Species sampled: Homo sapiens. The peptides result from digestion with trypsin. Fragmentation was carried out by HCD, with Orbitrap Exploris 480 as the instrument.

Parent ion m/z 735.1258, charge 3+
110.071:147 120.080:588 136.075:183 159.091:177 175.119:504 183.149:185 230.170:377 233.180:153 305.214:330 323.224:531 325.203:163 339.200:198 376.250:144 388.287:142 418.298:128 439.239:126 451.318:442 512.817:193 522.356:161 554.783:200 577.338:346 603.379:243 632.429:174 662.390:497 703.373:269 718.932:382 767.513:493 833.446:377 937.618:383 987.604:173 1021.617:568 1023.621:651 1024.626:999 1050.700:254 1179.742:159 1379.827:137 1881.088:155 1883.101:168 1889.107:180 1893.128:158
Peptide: [+304.2071]-SK[+304.2071]AEELGLPILGVLR
Assignment confidence: secure, 99%
Chemical formula: C88[13C]14H177N21[15N]4O27
Precursor mass error: -1.9 ppm
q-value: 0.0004
Protein match: 3-ketoacyl-CoA thiolase, peroxisomal (ACAA1, P09110)
Position in protein: 291-305
Protein's organism: Homo sapiens
Precursor neutral mass: 2202.356 Da
Ion assignments: y1 at 175.119 | whole tag at 305.214 | b4(2+) at 512.817 | b5(2+) at 577.338 | b7(2+) at 662.390 | b8(2+) at 718.932 | y7 at 767.513 | y9 at 937.618 | b4 at 1024.626 | y10 at 1050.700 | y11 at 1179.742 | y13 at 1379.827